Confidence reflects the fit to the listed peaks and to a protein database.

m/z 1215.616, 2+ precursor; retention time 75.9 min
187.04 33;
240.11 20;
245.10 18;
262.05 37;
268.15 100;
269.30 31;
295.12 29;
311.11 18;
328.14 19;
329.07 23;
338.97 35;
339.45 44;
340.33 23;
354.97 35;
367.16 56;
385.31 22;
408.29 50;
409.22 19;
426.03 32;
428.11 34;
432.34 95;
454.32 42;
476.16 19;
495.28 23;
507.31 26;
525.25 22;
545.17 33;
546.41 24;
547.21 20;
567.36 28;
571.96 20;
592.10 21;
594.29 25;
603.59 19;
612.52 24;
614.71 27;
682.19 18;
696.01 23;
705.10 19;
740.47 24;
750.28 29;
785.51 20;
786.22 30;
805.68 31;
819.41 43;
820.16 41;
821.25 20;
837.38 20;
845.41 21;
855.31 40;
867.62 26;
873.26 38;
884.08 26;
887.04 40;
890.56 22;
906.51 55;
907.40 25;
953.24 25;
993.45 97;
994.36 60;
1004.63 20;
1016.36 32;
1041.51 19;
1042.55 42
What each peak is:
262.05 y2 +DK
432.34 y4 +GL
545.17 y5 +L
819.41 y8 +GGC(cam)
906.51 y9 +S
993.45 y10 +S
268.15 b3 +PGL
367.16 b4 +V
454.32 b5 +S
525.25 b6 +A
612.52 b7 +S
786.22 b9 +SS
873.26 b10 +S
1041.51 b12 +PA
245.10 y2-NH3
507.31 b6-H2O
594.29 b7-H2O
240.11 a3
845.41 a10
907.40 y9 iso1
994.36 y10 iso1
Putative IDs:
  PGLVSASSSSPAPVSLSSGGC(cam)LGLDK | 99%
PTMs: carbamidomethylation on C21
Chemical formula: C102H172N28O38S
Matched intensity: 43%
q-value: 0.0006
Source protein: Nuclear pore complex protein Nup153 (Nup153, E9Q3G8)
Protein's organism: Mus musculus
Precursor neutral mass: 2429.217 Da

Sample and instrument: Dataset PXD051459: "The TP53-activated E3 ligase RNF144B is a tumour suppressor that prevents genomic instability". Sampled organism(s): Mus musculus. Sample conditions: material: oncogene-expressing (E1A, HRas G12V) mouse embryonic fibroblasts; genotype: Rnf144b knockdown (shRNA); medium: DMEM with 10% FBS. The peptides come from proteins digested with trypsin. These are HCD spectra acquired on Orbitrap Eclipse. Fragments were measured at unit resolution, so match them within 0.5 m/z.